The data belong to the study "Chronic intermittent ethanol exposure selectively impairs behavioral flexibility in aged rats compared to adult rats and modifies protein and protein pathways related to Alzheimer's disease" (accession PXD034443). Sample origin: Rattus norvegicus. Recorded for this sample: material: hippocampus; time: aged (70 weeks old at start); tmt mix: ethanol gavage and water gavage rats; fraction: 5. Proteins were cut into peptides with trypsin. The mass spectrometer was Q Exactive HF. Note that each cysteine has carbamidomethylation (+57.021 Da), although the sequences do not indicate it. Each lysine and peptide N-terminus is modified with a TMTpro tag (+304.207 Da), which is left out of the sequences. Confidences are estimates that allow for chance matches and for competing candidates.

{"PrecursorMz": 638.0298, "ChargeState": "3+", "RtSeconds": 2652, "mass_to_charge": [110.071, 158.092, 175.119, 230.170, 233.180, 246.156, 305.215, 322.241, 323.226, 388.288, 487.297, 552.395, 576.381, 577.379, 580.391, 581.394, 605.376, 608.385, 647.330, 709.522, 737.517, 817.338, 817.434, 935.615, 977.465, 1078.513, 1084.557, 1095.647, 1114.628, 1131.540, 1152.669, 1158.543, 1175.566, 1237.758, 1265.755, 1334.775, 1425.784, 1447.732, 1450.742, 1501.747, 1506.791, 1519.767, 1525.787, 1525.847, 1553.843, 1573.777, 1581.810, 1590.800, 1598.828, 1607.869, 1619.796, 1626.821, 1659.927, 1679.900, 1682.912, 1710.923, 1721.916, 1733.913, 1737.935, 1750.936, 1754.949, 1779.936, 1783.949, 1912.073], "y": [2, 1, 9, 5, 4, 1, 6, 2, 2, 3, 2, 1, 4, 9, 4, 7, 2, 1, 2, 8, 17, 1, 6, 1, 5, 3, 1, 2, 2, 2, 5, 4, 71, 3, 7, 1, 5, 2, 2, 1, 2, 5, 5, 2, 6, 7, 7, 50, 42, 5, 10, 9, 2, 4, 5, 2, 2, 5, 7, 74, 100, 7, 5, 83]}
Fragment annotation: 175.119 y1 +R | 246.156 y2 +A | 487.297 y4 +QL | 647.330 y5 +C | 817.434 y7 +GL | 977.465 y8 +C | 1078.513 y9 +T | 1175.566 y10 +P | 737.517 b1 +K | 935.615 b3 +PT | 1095.647 b4 +C | 1152.669 b5 +G | 1265.755 b6 +L | 1425.784 b7 +C | 1553.843 b8 +Q | 158.092 y1-NH3 | 1158.543 y10-NH3 | 709.522 a1 | 1237.758 a6 | 1525.847 a8 | 1912.073 precursor | 305.215 tag ion
Rank 1: KPTCGLCQLAR 99%
Calculated monoisotopic mass: 1911.0680 Da
Bonds covered: 10 of 10
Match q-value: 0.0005
Protein: Diacylglycerol lipase-alpha (Dagla, Q5YLM1)
Residues: 312-322
Organism: Rattus norvegicus
Precursor neutral mass: 1911.068 Da